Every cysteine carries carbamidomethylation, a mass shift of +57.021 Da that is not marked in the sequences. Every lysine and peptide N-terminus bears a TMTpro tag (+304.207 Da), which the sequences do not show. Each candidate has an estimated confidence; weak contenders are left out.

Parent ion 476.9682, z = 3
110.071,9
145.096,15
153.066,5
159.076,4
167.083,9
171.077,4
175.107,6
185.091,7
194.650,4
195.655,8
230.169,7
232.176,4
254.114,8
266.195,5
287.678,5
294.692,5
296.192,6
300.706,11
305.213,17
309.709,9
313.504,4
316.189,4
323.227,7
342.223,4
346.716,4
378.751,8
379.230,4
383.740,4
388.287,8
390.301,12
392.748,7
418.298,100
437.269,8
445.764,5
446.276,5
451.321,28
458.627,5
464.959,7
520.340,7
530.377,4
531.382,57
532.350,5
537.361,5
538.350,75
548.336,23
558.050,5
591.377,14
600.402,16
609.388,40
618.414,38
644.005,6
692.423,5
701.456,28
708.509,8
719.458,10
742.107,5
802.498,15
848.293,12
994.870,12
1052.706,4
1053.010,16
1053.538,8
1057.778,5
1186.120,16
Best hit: IISTTASK
ID confidence: confident
Other possibilities: n/a
Matched intensity: 59%
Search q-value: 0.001
Precursor neutral mass: 1427.883 Da
Order not shown by the fragments: none
What each peak is: AS internal at 159.08, y3-18^2 at 296.19, intact tag at 305.21, y4-18^2 at 346.72, a1 at 390.30, b1 at 418.30, y1 at 451.32, y2-18 at 520.34, b2 at 531.38, y2 at 538.35, y3-18 at 591.38, b3-18 at 600.40, y3 at 609.39, b3 at 618.41, y4-18 at 692.42, b4-18 at 701.46, b4 at 719.46, b5-18 at 802.50

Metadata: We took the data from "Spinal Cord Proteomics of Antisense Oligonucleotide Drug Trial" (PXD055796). The specimen is from Homo sapiens. The sample: run type: fraction series; material: spinal cord tissue; extract: high-pH reversed-phase peptide fraction; fraction: 23. Digestion enzyme: trypsin. Data were collected with HCD fragmentation on Orbitrap Astral.